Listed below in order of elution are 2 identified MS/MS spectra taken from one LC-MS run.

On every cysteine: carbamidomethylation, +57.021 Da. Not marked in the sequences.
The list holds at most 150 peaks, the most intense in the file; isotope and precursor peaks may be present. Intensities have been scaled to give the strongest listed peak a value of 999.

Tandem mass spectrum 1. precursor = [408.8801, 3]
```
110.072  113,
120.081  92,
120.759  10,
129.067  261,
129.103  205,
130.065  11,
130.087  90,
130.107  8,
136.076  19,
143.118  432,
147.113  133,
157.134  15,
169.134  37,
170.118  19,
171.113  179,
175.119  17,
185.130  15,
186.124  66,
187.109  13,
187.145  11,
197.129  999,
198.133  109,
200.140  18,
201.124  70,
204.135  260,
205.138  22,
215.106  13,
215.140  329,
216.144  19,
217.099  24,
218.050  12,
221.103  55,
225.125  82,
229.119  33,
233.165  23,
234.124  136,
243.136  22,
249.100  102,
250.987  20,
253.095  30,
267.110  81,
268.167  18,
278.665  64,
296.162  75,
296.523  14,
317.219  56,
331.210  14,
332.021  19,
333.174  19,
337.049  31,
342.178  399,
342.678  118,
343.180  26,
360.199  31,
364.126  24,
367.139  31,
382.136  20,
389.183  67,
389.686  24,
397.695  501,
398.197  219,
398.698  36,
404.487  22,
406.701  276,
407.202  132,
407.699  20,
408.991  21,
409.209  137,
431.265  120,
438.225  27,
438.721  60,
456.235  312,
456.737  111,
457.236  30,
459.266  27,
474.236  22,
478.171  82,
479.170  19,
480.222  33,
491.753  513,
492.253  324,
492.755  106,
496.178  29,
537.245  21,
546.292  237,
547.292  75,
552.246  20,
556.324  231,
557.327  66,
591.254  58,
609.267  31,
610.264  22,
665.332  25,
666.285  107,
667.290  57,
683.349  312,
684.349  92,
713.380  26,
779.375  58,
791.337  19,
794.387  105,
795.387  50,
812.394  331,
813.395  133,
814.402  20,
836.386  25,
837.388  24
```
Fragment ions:
147.113: y1
204.135: y2
317.219: y3
431.265: y4
546.292: y5
683.349: y6
342.178: y6++
812.394: y7
406.701: y7++
456.235: y8++
491.753: y9++
243.136: b2
397.695: b7++
129.103: y1-H2O
130.087: y1-NH3
186.124: y2-H2O
187.109: y2-NH3
794.387: y7-H2O
225.125: b2-H2O
296.162: b3-H2O
215.140: a2
143.118: int(AV-CO)
157.134: int(IA-CO)
171.113: int(AV)
185.130: int(IA)
201.124: int(VE-CO)
229.119: int(VE)
249.100: int(EH-H2O)
253.095: int(HN[+0.9840])
267.110: int(EH)
364.126: int(EHN[+0.9840]-H2O)
367.139: int(HN[+0.9840]N)
382.136: int(EHN[+0.9840])
480.222: int(HN[+0.9840]NL)
496.178: int(EHN[+0.9840]N)
110.072: immonium H
130.107: y1-H2O M+1
205.138: y2 M+1
216.144: a2 M+1
342.678: y6++ M+1
343.180: y6++ M+2
398.197: b7++ M+1
398.698: b7++ M+2
407.202: y7++ M+1
407.699: y7++ M+2
456.737: y8++ M+1
457.236: y8++ M+2
492.253: y9++ M+1
492.755: y9++ M+2
547.292: y5 M+1
684.349: y6 M+1
795.387: y7-H2O M+1
813.395: y7 M+1
814.402: y7 M+2
Assignment: EIAVEHN[+0.9840]NLGK
Assignment confidence: fairly high, 95%
Theoretical neutral mass: 1223.6146 Da | Error: +3.1 ppm | Bond coverage: 9 of 10

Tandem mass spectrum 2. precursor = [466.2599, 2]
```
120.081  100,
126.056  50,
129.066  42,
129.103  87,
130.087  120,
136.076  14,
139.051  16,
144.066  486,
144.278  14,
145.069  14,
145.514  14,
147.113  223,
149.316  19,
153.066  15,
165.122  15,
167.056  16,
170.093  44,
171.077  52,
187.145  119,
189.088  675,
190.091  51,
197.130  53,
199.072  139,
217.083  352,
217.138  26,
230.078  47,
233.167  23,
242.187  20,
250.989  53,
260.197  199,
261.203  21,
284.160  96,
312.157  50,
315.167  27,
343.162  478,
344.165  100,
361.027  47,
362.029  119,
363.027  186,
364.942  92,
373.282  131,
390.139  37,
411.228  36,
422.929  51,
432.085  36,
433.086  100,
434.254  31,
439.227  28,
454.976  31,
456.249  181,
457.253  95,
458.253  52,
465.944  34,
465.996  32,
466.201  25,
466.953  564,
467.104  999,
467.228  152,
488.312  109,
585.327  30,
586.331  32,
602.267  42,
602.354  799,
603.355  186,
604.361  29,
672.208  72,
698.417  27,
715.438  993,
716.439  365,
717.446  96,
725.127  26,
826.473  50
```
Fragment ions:
147.113: y1
260.197: y2
373.282: y3
488.312: y4
602.354: y5
715.438: y6
217.083: b2
129.103: y1-H2O
130.087: y1-NH3
242.187: y2-H2O
585.327: y5-NH3
698.417: y6-NH3
199.072: b2-H2O
312.157: b3-H2O
189.088: a2
230.078: int(ND)
343.162: int(LND)
456.249: int(LNDL)
190.091: a2 M+1
344.165: int(LND) M+1
457.253: int(LNDL) M+1
458.253: int(LNDL) M+2
603.355: y5 M+1
604.361: y5 M+2
716.439: y6 M+1
717.446: y6 M+2
Assignment: N[+0.9840]TLNDLLK
Assignment confidence: high, 99%
Theoretical neutral mass: 930.5022 Da | Error: +3.3 ppm | Bond coverage: 6 of 7

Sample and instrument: The sample is from Homo sapiens. The proteins were cleaved with trypsin. Fragmentation technique: HCD.